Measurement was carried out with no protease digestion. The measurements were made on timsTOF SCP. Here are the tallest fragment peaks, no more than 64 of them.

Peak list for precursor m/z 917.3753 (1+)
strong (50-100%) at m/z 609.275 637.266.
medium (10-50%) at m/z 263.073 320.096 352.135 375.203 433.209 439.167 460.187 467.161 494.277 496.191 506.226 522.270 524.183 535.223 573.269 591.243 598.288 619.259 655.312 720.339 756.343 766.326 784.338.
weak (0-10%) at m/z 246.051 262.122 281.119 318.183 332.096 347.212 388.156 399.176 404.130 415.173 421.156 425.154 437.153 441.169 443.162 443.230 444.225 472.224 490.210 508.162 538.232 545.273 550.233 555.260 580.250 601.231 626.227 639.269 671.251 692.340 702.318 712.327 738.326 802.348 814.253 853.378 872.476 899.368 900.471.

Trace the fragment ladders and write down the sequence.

The neutral mass calculated from the precursor m/z 917.3753 and charge 1+ is 916.368 Da.

We read the y series from the C-terminus, starting from water plus a proton (19.018):
y2 281.119: +262.101 = a gap that could be D + F
y(n) 598.288: +317.169 = an open gap
y(n) 655.312: +57.024 = G
y(n) 802.348: +147.036 = M(+15.99)
From the final y ion to the whole peptide (MH+): 115.03 = D

b ladder, read from the N-terminal end, beginning with a proton (1.007):
b2 263.073: +262.066 = a gap that could be D + M(+15.99), or M + M
b3 320.096: +57.023 = G
b4 467.161: +147.065 = F
b5 524.183: +57.022 = G
b6 637.266: +113.083 = L/I
b7 784.338: +147.072 = F
From the final b ion to the full peptide (MH+, water subtracted): 115.03 = D

So the match is DM(ox)GFGLFD, and its mass works out to 916.364 Da. These steps cannot tell L from I.

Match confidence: high
Assigned peaks:
281.119 → y2
598.288 → y5
655.312 → y6
802.348 → y7
263.073 → b2
320.096 → b3
467.161 → b4
524.183 → b5
637.266 → b6
784.338 → b7
433.209 → y4-H2O
460.187 → b5-CH4SO
573.269 → b6-CH4SO
619.259 → b6-H2O
720.339 → b7-CH4SO
766.326 → b7-H2O
439.167 → a4
496.191 → a5
609.275 → a6
756.343 → a7
853.378 → precursor-CH4SO
899.368 → precursor-H2O
262.122 → int GFG
318.183 → int FGL
352.135 → int M(ox)GF
375.203 → int GFGL